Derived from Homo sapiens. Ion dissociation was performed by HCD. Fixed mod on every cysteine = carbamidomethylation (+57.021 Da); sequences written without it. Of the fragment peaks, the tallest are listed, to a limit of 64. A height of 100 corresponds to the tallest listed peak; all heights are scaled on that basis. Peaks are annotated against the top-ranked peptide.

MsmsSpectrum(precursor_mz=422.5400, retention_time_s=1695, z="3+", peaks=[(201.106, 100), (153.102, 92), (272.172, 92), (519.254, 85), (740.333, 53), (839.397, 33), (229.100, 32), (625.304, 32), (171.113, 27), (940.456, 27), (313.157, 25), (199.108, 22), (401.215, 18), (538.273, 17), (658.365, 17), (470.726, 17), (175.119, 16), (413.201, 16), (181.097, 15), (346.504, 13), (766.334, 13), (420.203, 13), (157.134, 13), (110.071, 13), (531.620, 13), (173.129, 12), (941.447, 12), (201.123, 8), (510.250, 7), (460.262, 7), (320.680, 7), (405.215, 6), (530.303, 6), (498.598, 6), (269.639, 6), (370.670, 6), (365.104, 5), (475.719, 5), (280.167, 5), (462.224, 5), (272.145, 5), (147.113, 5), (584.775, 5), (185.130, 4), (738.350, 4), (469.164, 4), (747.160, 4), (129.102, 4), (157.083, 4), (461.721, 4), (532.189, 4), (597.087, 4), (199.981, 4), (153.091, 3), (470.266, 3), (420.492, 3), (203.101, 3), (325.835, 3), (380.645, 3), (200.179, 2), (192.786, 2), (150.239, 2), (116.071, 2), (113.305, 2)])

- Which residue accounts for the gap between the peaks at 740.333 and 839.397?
  The residue matching the gap of 99.064 is valine (V), residue mass 99.068.

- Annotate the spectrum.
  - 175.119: y1 +R
- 272.172: y2 +P
- 401.215: y3 +E
- 538.273: y4 +H
- 269.639: y4 2+
- 625.304: y5 +S
- 313.157: y5 2+
- 740.333: y6 +D
- 370.670: y6 2+
- 839.397: y7 +V
- 420.203: y7 2+
- 940.456: y8 +T
- 470.726: y8 2+
- 519.254: y9 2+ +P
- 346.504: y9 3+
- 584.775: y10 2+ +M
- 229.100: b2 +PM
- 461.721: y8-H2O 2+
- 510.250: y9-H2O 2+
- 201.106: a2
- 171.113: PT-CO internal
- 173.129: TV-CO internal
- 181.097: PT-H2O internal
- 199.108: PT internal
- 201.123: TV internal
- 413.201: PTVD internal
- 469.164: DSHE internal
- 110.071: Imm-H

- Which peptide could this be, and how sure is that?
  PMPTVDSHEPR (90%)